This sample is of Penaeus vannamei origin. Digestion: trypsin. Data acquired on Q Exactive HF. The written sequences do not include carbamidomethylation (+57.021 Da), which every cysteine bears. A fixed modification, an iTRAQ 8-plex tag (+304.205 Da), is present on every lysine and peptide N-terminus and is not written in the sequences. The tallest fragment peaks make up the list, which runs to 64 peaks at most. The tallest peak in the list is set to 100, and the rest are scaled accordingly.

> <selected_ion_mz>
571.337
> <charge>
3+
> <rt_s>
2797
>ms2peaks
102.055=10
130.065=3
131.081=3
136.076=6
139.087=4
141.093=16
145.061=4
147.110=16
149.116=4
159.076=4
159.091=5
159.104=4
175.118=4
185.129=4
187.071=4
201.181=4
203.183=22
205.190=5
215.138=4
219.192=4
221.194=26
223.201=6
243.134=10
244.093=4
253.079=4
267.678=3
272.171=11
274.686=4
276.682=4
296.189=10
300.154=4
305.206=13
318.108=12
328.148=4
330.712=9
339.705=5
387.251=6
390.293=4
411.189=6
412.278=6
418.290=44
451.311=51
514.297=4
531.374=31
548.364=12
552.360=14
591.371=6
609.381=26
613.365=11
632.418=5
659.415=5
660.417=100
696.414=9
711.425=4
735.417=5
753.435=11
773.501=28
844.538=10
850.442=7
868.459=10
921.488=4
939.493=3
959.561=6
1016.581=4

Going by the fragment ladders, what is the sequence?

The 3+ precursor ion, m/z 571.337, has neutral mass 1710.989 Da.

Starting from water plus a proton (19.018), the y series reads from the C-terminus:
y1 451.311: +432.293 = K(+304.21)
y2 552.360: +101.049 = T
y3 609.381: +57.021 = G
y4 696.414: +87.033 = S
y5 753.435: +57.021 = G
y6 868.459: +115.024 = D
y7 939.493: +71.034 = A
Intact peptide (MH+) less the final y ion: 772.50 = an unassigned stretch

b series | from N-terminus | start H+ (1.007):
b1 418.290: +417.283 = L/I with the terminal +304.21
b2 531.374: +113.084 = L/I
b3 660.417: +129.043 = E
b4 773.501: +113.084 = L/I
b5 844.538: +71.037 = A
b6 959.561: +115.023 = D
b7 1016.581: +57.020 = G

The peptide comes out as LLELADGSGTK, calculated mass 1710.998 Da. Caveat: nothing in these steps tells L from I.

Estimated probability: 99%
Annotated peaks:
660.417  b3
451.311  y1
418.290  b1
531.374  b2
773.501  b4
609.381  y3
552.360  y2
305.206  tag ion
753.435  y5
102.055  imm E
296.189  y3-H2O^2+
844.538  b5
868.459  y6
696.414  y4
850.442  y6-H2O
959.561  b6
591.371  y3-H2O
339.705  y4-H2O^2+
632.418  a3
735.417  y5-H2O
187.071  int. AD
390.293  a1
300.154  int. LAD
145.061  int. GS
159.076  int. GT
1016.581  b7
921.488  y7-H2O
276.682  y2^2+
131.081  int. GT-CO
939.493  y7
267.678  y2-H2O^2+